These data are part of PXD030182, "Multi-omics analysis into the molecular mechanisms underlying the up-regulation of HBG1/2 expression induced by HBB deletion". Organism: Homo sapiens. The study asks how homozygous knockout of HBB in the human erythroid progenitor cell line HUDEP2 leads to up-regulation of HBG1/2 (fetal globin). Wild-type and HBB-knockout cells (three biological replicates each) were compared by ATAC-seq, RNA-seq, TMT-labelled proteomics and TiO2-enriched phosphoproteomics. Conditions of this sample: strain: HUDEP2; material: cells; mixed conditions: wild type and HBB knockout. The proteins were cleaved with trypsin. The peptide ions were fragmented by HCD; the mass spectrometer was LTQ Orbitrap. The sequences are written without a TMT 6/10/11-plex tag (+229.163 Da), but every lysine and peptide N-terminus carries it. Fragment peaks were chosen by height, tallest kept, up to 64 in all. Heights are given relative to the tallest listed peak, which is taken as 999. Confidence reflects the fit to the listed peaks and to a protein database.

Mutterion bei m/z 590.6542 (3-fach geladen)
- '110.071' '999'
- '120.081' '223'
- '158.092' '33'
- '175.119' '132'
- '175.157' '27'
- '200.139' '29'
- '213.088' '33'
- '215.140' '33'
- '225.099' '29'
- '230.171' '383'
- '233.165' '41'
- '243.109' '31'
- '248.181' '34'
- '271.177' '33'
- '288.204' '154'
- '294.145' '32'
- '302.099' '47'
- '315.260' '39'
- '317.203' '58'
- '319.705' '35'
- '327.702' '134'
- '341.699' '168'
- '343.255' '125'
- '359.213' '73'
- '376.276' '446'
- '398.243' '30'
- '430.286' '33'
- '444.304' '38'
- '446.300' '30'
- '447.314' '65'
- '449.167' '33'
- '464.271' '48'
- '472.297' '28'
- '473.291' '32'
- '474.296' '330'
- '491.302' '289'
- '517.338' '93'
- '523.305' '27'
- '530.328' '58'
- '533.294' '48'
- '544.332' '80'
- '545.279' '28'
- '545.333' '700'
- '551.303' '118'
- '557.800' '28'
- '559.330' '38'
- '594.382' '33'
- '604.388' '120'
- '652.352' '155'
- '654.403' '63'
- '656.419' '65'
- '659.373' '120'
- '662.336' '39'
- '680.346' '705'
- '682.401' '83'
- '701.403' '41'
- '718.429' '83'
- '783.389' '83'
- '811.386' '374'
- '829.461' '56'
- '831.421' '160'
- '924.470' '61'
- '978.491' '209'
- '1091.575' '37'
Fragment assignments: y1 +K (376.276); y2 +D (491.302); y3 +L (604.388); y4 +N (718.429); b1 +S (317.203); b2 +F (464.271); b3 +S (551.303); b4 +E (680.346); b5 +M (811.386); b6 +L (924.470); y2-18 (473.291); y4-17 (701.403); y5-17 (829.461); b3-18 (533.294); b4-18 (662.336); a3 (523.305); a4 (652.352); a5 (783.389); imm F (120.081); cleaved tag (230.171)
Sequence: SFSEMLQNLDK, probability 99%
Mods: only the fixed ones | Chemical formula: C72[13C]8H130N16[15N]2O24S | Monoisotopic mass: 1768.9435 Da | Precursor mass error: -1.5 ppm | Intensity explained: 42% | Backbone bonds with an ion: 10 of 10 | Protein: Centlein (CNTLN, Q9NXG0) | Protein positions: 1166-1176 | Species: Homo sapiens | Precursor neutral mass: 1768.941 Da | Stretches of unproven order: none